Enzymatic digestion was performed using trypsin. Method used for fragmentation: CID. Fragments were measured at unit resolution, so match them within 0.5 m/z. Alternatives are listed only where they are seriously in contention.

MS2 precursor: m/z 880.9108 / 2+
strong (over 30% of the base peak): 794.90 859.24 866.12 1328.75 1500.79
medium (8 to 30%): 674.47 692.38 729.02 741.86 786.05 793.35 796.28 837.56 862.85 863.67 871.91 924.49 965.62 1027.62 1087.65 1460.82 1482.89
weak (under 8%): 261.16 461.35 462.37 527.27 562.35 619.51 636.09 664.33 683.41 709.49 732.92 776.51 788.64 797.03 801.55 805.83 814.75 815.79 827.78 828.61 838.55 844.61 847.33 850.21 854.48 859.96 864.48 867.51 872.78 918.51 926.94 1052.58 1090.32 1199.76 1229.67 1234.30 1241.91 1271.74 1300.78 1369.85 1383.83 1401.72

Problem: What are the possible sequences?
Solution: (+43.01)-EKPEFYQSFTTVQN (90%)

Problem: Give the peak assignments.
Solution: 794.90 [y13²⁺], 1500.79 [b12], 1460.82 [y12], 837.56 [b6], 871.91 [prec-H2O²⁺], 786.05 [y13-H2O²⁺], 965.62 [b7], 1087.65 [y9], 692.38 [y6-NH3 or b11-H2O²⁺], 924.49 [y8], 674.47 [b5], 1482.89 [b12-H2O], 1199.76 [b9], 1401.72 [b11], 562.35 [y5], 709.49 [y6], 1383.83 [b11-H2O], 1052.58 [b8], 838.55 [b6 M+1], 261.16 [y2], 1300.78 [b10], 461.35 [y4]

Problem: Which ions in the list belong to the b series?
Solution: b5, b6, b7, b8, b9, b10, b11 and b12.

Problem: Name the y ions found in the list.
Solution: y2, y4, y5, y6, y8, y9, y12 and y13.

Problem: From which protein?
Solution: Inositol 2-dehydrogenase/D-chiro-inositol 3-dehydrogenase (iolG, P26935), residues 331 to 344.

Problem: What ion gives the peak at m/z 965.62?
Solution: Peak m/z 965.62 -> b7: the first 7 residues (EKPEFYQ), charge 1+.